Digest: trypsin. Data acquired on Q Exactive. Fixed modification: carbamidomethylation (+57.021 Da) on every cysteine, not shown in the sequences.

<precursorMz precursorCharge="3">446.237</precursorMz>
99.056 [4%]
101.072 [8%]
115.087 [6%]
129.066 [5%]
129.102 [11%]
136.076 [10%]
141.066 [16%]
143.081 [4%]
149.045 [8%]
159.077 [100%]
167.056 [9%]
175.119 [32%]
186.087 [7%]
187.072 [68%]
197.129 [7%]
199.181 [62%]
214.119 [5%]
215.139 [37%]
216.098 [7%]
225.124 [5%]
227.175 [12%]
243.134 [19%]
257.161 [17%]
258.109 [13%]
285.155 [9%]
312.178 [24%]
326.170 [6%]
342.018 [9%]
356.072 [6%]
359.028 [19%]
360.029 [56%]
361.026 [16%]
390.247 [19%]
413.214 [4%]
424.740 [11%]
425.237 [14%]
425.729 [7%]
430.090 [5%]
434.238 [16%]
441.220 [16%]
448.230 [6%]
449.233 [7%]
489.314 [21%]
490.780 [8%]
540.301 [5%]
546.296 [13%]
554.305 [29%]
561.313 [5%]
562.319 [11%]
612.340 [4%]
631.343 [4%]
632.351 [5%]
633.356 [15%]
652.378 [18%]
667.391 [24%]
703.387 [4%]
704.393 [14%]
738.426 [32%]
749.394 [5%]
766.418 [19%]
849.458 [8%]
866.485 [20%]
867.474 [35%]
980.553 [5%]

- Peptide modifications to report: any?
  Nope.

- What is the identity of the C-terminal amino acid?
  Arginine (R).

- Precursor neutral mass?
  Take the m/z, subtract 1.00728, multiply what remains by 3, and you get 1335.689 Da.

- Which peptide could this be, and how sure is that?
  DAAGGVQAIIEHR
Probability: 99%

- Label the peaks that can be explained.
  175.119 y1
312.178 y2
441.220 y3
554.305 y4
667.391 y5
738.426 y6
866.485 y7
540.301 y10++
187.072 b2
258.109 b3
849.458 y7-NH3
424.740 y7-H2O++
425.237 y7-NH3++
159.077 a2
186.087 internal AGG
214.119 internal GGV
285.155 internal GVQ
101.072 Imm-Q
Looks chimeric with: LIELTNYVSKR (3+, m/z 445.93): b2 227.175, y3 390.247, y4 489.314, y5 652.378, y6 766.418, y7 867.474, y8 980.553